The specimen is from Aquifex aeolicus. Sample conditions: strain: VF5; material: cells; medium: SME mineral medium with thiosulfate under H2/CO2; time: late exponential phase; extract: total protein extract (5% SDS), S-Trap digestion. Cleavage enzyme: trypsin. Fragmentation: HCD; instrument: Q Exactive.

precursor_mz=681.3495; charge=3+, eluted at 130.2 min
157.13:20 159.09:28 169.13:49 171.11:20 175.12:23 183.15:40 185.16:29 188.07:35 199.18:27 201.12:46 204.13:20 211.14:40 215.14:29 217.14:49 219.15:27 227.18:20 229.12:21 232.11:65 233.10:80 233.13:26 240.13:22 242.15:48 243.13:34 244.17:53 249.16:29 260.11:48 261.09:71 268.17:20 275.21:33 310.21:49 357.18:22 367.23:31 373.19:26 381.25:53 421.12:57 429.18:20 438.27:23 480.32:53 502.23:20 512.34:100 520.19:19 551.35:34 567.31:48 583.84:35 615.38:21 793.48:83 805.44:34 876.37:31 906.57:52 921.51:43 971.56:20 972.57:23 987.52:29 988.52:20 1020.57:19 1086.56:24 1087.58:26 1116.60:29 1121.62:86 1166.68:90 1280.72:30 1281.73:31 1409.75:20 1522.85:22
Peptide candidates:
- MEC[Carbamidomethyl]VLENPYILIYEKK	confident
Chemical formula: C93H148N20O27S2; Error: +0.1 ppm; Intensity explained: 32%; Bonds covered: 10 of 15; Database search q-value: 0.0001; Source protein: Chaperonin GroEL (groEL, O67943); Protein positions: 211-226; Protein's organism: Aquifex aeolicus; Observed mass: 2041.027 Da; Stretches of unproven order: M1-E2, P8-Y9, Y13-E14
Fragment ions: 233.10 = a2, 261.09 = b2, 275.21 = y2, 357.18 = internal LEN, 373.19 = internal C[Carbamidomethyl]VL, 421.12 = b3, 502.23 = internal EC[Carbamidomethyl]VL, 520.19 = b4, 567.31 = y4, 583.84 = y9++, 793.48 = y6, 876.37 = b7, 906.57 = y7, 1166.68 = y9, 1280.72 = y10, 1281.73 = y10 M+1, 1409.75 = y11, 1522.85 = y12